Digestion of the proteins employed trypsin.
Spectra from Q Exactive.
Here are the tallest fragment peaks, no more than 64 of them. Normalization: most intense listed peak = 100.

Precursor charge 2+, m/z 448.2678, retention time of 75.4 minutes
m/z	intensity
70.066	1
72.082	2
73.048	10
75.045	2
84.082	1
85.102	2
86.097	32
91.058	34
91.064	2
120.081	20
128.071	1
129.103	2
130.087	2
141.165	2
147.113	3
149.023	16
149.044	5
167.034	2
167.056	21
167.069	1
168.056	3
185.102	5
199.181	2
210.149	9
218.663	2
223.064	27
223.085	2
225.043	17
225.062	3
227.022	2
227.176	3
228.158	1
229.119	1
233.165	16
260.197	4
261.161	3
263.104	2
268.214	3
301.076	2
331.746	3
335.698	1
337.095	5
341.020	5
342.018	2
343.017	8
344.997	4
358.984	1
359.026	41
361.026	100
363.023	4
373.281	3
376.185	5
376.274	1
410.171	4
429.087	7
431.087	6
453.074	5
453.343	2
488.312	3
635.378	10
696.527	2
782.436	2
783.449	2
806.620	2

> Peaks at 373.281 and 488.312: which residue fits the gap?
The gap is 115.031, which matches aspartate (D), residue mass 115.027.

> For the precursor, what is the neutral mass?
894.521 Da, the result of (m/z minus 1.00728) times 2.

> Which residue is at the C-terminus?
The residue is lysine (K).

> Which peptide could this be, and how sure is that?
LFFDLLK
Posterior probability: 0.99
Other candidates: none close

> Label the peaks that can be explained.
immonium K-NH3 (84.08); immonium L/I (86.10); immonium F (120.08); y1-H2O (129.10); y1-NH3 (130.09); y1 (147.11); a2 (233.17); y2 (260.20); b2 (261.16); y3 (373.28); y4 (488.31); y5 (635.38)

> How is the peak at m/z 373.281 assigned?
m/z 373.281: y3, the last 3 residues (LLK), charge 1+.

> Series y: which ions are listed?
y1, y2, y3, y4 and y5.